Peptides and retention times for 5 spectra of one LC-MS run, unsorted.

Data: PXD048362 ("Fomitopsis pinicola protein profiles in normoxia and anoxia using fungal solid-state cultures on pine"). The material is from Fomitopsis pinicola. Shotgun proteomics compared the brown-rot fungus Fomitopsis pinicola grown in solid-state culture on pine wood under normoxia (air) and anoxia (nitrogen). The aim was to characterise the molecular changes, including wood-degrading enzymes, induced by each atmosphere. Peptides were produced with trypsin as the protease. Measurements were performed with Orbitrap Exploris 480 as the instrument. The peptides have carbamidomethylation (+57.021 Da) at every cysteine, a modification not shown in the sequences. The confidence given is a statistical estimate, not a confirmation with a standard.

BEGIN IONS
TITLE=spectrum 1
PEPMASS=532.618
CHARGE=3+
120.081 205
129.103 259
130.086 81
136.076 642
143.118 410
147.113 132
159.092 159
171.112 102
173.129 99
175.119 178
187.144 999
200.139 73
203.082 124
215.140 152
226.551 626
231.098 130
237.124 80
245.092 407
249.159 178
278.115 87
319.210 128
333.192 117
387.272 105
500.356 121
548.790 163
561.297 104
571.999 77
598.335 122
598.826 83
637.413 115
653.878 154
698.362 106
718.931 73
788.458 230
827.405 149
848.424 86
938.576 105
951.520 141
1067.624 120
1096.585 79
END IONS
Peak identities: {"y1": 175.119, "y3": 333.192, "y5": 561.297, "y6": 698.362, "y7": 827.405, "y10": 1096.585, "y10++": 548.790, "y11++": 598.335, "b2": 171.112, "a2": 143.118}
Assignment: GLTEVGLVEHDLSAR [0.99]
RT (min): 58.9

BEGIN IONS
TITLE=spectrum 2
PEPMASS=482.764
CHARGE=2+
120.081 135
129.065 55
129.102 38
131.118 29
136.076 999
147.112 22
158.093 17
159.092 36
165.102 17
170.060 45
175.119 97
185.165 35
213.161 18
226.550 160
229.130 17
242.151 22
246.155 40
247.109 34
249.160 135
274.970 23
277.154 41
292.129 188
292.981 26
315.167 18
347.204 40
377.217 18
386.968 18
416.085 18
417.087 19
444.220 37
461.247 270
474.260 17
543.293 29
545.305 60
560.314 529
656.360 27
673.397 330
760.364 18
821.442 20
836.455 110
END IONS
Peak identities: {"y1": 175.119, "y2": 246.155, "y3": 347.204, "y4": 461.247, "y5": 560.314, "y6": 673.397, "y7": 836.455, "b2": 129.065, "b3": 292.129, "y1-NH3": 158.093, "y2-NH3": 229.130, "y4-NH3": 444.220, "y5-NH3": 543.293, "LV-CO internal": 185.165, "LV internal": 213.161, "YL-CO internal": 249.160, "YL internal": 277.154, "VNT internal": 315.167, "immonium Y": 136.076}
Assignment: GAYLVNTAR [0.99]
RT (min): 25.4

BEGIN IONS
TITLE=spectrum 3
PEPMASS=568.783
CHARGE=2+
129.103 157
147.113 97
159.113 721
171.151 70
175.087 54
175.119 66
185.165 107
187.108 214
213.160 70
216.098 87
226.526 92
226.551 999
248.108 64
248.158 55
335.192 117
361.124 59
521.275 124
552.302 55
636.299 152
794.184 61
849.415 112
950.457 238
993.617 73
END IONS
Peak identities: {"y1": 147.113, "y2": 248.158, "y3": 335.192, "y4": 521.275, "y5": 636.299, "y7": 849.415, "y8": 950.457, "b2": 187.108, "y1-H2O": 129.103, "a2": 159.113, "TN internal": 216.098}
Assignment: SVTNVDWSTK [0.99]
RT (min): 34.5

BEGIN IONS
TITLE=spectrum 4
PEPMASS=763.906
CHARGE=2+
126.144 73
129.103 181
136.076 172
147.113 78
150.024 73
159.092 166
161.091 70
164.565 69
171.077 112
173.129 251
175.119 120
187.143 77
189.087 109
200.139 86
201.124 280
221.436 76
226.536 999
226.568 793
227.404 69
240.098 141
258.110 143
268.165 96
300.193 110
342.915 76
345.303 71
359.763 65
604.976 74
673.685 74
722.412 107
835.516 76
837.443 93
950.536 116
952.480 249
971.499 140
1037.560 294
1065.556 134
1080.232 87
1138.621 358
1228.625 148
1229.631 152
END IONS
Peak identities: {"y1": 175.119, "y6": 722.412, "y7": 835.516, "y8": 950.536, "y9": 1037.560, "y10": 1138.621, "b2": 189.087, "b2-H2O": 171.077, "b3-H2O": 258.110, "a2": 161.091}
Assignment: STSLTSDLTVFVTR [0.99]
Further peaks fit a co-eluting peptide: SLVYLDADTLVYR, 2+, precursor 764.41. Ions: b2 201.124, b3 300.193, y7 837.443, y8 952.480, y9 1065.556, y10 1228.625
RT (min): 81.0

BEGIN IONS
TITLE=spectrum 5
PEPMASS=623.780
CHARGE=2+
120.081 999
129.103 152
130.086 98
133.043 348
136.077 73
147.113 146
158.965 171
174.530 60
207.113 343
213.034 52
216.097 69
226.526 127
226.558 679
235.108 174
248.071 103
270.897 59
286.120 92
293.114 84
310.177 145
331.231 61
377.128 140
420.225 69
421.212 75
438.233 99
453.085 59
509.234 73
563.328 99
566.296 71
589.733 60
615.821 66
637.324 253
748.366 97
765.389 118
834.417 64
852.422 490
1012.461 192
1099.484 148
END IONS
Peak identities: {"y1": 147.113, "y2": 310.177, "y3": 438.233, "y4": 566.296, "y5": 637.324, "y6": 765.389, "y7": 852.422, "y8": 1012.461, "y9": 1099.484, "b2": 235.108, "y1-H2O": 129.103, "y1-NH3": 130.086, "y3-H2O": 420.225, "y3-NH3": 421.212, "y6-NH3": 748.366, "y7-H2O": 834.417, "b3-H2O": 377.128, "a2": 207.113, "SQ internal": 216.097, "SC internal": 248.071, "immonium F": 120.081, "immonium C(cam)": 133.043, "immonium Y": 136.077}
Assignment: FSCSQAQQYK [0.99]
RT (min): 19.5